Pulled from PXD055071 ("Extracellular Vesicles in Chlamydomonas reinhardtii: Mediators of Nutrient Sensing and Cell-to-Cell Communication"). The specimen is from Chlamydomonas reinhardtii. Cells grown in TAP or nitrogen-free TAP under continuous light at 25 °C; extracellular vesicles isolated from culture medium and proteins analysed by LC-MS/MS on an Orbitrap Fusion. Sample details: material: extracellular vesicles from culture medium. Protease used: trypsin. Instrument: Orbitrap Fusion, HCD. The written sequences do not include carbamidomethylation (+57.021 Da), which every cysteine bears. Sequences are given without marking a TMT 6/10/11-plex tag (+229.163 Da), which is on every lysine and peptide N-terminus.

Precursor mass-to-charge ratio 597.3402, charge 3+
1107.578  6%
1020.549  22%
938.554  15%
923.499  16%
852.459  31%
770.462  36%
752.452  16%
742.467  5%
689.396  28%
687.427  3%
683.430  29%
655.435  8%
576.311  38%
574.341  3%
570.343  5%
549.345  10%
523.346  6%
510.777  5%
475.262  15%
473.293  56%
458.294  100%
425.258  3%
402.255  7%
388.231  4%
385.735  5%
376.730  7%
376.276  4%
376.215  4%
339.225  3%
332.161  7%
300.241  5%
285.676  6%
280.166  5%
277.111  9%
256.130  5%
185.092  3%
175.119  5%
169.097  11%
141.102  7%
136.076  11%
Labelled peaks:
mz,ion
136.08,immonium Y
141.10,AP-CO internal
169.10,AP internal
175.12,y1
185.09,SP internal
256.13,SPA internal
332.16,PAY internal
388.23,y4
402.26,b2
473.29,b3
475.26,y5
510.78,y10++
570.34,b4
576.31,y6
655.44,a5
683.43,b5
689.40,y7
742.47,a6
752.45,b6-H2O
770.46,b6
852.46,y8
923.50,y9
938.55,b8
1020.55,y10
1107.58,y11
Sequence: TAAPISPAYLTSAAAR 99%
Modifications: only the fixed ones
Chemical formula: C77[13C]4H133N20[15N]O24
Calculated mass: 1788.9937 Da
Precursor mass error: +2.8 ppm
Share of listed intensity explained: 69%
Backbone bonds with an ion: 12 of 15
Specificity: one end was not made by the enzyme
Stretches of unproven order: T1-A2